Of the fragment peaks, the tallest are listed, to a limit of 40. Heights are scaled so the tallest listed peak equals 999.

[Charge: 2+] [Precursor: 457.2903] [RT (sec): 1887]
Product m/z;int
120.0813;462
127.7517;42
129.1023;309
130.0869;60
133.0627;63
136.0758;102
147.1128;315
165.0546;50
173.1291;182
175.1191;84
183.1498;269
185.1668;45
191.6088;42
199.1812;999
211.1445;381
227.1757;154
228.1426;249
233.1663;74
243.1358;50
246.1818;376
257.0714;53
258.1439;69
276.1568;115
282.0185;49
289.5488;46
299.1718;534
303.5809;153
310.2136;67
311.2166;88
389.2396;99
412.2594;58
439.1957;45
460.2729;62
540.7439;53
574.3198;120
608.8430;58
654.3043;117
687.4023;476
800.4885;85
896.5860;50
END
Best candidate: IILNALEK, 99%
PTMs: none
Molecular formula: C42H76N10O12
Calculated monoisotopic mass: 912.5644 Da
Precursor mass error: +1.8 ppm
Matched intensity: 51%
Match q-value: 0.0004
Taxon: Pyrococcus furiosus
Residues the ladder does not order: none
Peak annotations: y1 (147.1128); y2 (276.1568); y3 (389.2396); y4 (460.2729); y5 (574.3198); y6 (687.4023); y7 (800.4885); b2 (227.1757); y1-H2O (129.1023); y1-NH3 (130.0869); y2-H2O (258.1439); a2 (199.1812); LNA internal (299.1718)

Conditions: Sample source (organism): Pyrococcus furiosus. Structure-function study of archaeal RNA polymerase and Spt4/5 in Pyrococcus furiosus. Affinity purification-mass spectrometry compared His-tagged RNA polymerase (rpoD-tagged strain) pulldowns with a His-tag-only control strain to identify interacting proteins, four replicates each. The sample: material: His-tag affinity eluate from cell lysate; genotype: His-tagged rpoD (RNA polymerase subunit D); treatment: pulldown bait: His-tagged RNA polymerase; time: 12 hours growth; medium: half-strength SME with yeast extract, peptone, pyruvate; setting: 95 °C, anaerobic. The digestion used trypsin. Instrument: Q Exactive HF.